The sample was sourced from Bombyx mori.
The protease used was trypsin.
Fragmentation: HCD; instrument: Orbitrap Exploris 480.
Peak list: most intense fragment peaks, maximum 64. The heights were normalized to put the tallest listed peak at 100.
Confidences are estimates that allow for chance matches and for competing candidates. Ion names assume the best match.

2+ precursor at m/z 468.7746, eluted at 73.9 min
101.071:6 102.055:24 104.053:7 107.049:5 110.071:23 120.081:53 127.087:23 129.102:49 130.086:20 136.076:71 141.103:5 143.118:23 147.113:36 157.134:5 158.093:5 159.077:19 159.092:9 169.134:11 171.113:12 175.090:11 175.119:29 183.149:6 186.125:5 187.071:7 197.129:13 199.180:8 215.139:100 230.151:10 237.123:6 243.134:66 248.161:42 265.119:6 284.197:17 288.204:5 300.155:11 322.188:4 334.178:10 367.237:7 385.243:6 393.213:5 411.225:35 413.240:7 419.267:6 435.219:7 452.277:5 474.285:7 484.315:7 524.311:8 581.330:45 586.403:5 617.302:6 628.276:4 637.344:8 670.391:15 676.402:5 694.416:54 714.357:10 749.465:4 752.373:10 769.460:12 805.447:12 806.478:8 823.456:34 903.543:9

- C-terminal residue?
  Lysine [K].

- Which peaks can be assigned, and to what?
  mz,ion
147.113,y1 +K
248.161,y2 +T
411.225,y3 +Y
524.311,y4 +L
581.330,y5 +G
694.416,y6 +I
823.456,y7 +E
243.134,b2 +IE
413.240,b4 +IG
129.102,y1-H2O
130.086,y1-NH3
230.151,y2-H2O
393.213,y3-H2O
676.402,y6-H2O
805.447,y7-H2O
215.139,a2
385.243,a4
143.118,int. IG-CO
171.113,int. IG
237.123,int. YT-CO
265.119,int. YT
284.197,int. IGL
300.155,int. EIG
334.178,int. GLY
102.055,immonium E
136.076,immonium Y

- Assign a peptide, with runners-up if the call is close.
  IEIGLYTK 99%

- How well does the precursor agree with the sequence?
  Error +2.0 ppm vs. calculated m/z 468.7737.

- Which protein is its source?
  Nodal modulator 1 (A0A8R2LWA9), residues 47 to 54.

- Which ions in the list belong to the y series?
  y1, y2, y3, y4, y5, y6 and y7.

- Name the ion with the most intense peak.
  The ion observed at m/z 215.139 is a2. It represents the first 2 residues (IE), charge 1+, minus CO.